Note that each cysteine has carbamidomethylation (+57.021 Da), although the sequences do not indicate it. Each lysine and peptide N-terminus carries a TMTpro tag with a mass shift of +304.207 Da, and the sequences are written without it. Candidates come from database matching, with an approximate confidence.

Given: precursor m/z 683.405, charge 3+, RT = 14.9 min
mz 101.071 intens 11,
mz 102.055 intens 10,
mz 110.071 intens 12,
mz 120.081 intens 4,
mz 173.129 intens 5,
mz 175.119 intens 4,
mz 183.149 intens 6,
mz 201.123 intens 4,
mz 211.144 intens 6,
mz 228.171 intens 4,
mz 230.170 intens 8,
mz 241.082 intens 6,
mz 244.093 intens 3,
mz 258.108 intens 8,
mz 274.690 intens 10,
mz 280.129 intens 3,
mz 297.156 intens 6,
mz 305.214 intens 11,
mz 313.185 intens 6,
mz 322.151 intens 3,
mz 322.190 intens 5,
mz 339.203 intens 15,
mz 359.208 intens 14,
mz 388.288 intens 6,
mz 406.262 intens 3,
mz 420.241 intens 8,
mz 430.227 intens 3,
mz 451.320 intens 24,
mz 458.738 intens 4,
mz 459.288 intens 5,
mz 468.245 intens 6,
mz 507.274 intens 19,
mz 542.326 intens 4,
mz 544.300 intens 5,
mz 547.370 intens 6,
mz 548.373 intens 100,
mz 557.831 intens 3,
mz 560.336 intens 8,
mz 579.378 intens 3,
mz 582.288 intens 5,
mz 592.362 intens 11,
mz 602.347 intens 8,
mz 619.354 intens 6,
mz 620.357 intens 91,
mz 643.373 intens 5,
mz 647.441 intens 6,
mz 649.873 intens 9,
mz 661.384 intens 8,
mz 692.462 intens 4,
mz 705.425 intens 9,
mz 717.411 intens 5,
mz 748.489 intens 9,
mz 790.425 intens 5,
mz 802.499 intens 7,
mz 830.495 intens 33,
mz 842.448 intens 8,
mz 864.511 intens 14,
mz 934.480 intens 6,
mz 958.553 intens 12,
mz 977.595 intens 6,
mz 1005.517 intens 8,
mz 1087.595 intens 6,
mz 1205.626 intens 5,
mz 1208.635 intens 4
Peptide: DSLPLQENVTVPK (90%)
Mods: only the fixed ones
Protein's organism: Mus musculus
Neutral mass: 2047.193 Da
Peak assignments: y1 +K at 451.320, y2 +P at 548.373, y2++ at 274.690, y3 +V at 647.441, y4 +T at 748.489, b1 +D at 420.241, b2 +S at 507.274, b3 +L at 620.357, b4 +P at 717.411, b5 +L at 830.495, b6 +Q at 958.553, b7 +E at 1087.595, b3-H2O at 602.347, a3 at 592.362, a5 at 802.499, int. SL-CO at 173.129, int. LP-CO at 183.149, int. SL at 201.123, int. LP at 211.144, int. EN at 244.093, int. QE at 258.108, int. PLQ at 339.203, int. PLQE at 468.245, int. PLQEN at 582.288, immonium Q at 101.071, immonium E at 102.055, tag ion at 305.214

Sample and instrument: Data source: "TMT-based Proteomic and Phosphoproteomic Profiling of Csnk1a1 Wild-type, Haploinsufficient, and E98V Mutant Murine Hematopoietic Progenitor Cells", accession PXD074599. Sample from Mus musculus. Recorded for this sample: material: hematopoietic progenitor cells; extract: total proteome; mixed genotypes: Csnk1a1 wild type, heterozygous floxed, haploinsufficient, E98V mutant; fraction: 28. Proteolysis was carried out with trypsin. Peptides were fragmented with HCD and the spectra were recorded on Orbitrap Exploris 480.